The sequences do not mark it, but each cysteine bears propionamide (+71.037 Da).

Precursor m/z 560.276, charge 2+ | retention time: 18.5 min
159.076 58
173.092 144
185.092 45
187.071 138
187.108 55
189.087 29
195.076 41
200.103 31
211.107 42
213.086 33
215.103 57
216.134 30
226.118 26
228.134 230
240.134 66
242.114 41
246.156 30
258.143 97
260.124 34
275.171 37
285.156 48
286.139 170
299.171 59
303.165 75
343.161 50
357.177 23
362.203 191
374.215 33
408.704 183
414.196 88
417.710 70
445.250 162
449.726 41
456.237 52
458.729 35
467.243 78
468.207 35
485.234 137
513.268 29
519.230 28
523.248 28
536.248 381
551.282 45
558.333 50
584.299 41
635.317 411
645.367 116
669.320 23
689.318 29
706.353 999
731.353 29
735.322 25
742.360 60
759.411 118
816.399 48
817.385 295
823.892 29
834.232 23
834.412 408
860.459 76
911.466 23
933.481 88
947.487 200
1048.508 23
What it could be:
1. ADVQAVCSQK, probability 99%
Mods: only the fixed ones | Chemical formula: C45H78N14O17S | Calculated mass: 1118.5390 Da | Intensity explained: 70% | Bonds covered: 8 of 9 | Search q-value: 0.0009 | Neutral mass: 1118.537 Da | Peptide ends: one end was not made by the enzyme
Fragment ions: {"275.171": "y2", "362.203": "y3", "536.248": "y4", "635.317": "y5", "706.353": "y6", "834.412": "y7", "417.710": "y7^2", "933.481": "y8", "467.243": "y8^2", "1048.508": "y9", "187.071": "b2", "286.139": "b3", "414.196": "b4", "485.234": "b5", "584.299": "b6", "816.399": "y7-18", "817.385": "y7-17", "408.704": "y7-18^2", "458.729": "y8-17^2", "468.207": "b5-17", "159.076": "a2", "258.143": "a3", "187.108": "int. DV-28", "200.103": "int. QA", "215.103": "int. DV", "228.134": "int. VQ", "299.171": "int. VQA", "343.161": "int. DVQ"}

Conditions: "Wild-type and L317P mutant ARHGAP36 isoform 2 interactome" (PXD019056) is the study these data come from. The sample under study is from Mus musculus. Sample details: strain: NIH-3T3; material: fibroblast cells; treatment: retroviral transduction of ARHGAP36-LAP; time: 24 hours after transduction; medium: DMEM with 10% calf serum; extract: LAP tandem affinity purification (anti-GFP and S-protein beads), on-bead digest. Digestion of the proteins employed trypsin.